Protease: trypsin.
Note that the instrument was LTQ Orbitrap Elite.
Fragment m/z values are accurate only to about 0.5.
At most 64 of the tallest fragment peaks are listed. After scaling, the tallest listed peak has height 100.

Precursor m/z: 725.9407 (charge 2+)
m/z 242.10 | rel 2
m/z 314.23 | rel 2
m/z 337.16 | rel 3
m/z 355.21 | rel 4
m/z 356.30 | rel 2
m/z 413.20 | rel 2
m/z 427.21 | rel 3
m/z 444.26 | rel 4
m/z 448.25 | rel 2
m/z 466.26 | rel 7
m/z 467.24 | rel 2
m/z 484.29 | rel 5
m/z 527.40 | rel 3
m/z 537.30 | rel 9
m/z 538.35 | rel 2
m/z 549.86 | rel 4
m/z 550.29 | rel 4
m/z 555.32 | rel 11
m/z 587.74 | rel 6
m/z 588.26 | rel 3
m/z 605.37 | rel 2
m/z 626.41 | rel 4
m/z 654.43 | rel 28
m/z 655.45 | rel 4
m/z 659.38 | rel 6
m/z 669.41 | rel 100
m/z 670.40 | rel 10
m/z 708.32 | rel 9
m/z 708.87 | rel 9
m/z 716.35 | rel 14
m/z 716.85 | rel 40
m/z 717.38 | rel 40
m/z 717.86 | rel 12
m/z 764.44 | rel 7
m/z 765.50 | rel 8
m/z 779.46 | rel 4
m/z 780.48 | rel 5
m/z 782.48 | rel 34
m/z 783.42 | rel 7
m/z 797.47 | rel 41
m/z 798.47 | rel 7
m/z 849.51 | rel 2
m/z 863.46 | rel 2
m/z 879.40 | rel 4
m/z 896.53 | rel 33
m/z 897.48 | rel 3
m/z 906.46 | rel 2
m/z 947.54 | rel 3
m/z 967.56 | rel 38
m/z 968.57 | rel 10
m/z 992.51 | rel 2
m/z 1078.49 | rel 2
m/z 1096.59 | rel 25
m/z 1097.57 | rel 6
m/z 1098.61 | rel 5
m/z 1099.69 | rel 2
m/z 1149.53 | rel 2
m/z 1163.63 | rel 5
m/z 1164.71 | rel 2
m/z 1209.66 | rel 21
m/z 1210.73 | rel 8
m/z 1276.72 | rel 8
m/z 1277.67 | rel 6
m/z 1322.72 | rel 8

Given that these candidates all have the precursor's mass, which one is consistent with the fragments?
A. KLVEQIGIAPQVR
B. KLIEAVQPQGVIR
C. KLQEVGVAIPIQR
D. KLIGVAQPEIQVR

Option B. How many b and y ions does each candidate match? 8 for A, 18 for B, 9 for C and 7 for D.

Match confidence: very strong
Explained peaks: [(669.41, "y6"), (797.47, "y7"), (716.85, "precursor-H2O^2"), (967.56, "y9"), (782.48, "b7"), (896.53, "y8"), (654.43, "b6"), (1096.59, "y10"), (1209.66, "y11"), (555.32, "b5"), (968.57, "y9 iso1"), (670.40, "y6 iso1"), (537.30, "b5-H2O"), (1210.73, "y11 iso1"), (1322.72, "y12"), (765.50, "b7-NH3"), (1276.72, "b12"), (764.44, "b7-H2O"), (783.42, "b7 iso1"), (798.47, "y7 iso1"), (466.26, "b4-H2O"), (1277.67, "b12 iso1"), (1097.57, "y10 iso1"), (1163.63, "b11"), (780.48, "y7-NH3"), (484.29, "b4"), (355.21, "b3"), (626.41, "a6"), (444.26, "y4"), (655.45, "b6 iso1"), (779.46, "y7-H2O"), (427.21, "y4-NH3"), (527.40, "a5"), (897.48, "y8 iso1"), (337.16, "b3-H2O"), (605.37, "y11^2"), (1164.71, "b11 iso1"), (242.10, "b2")]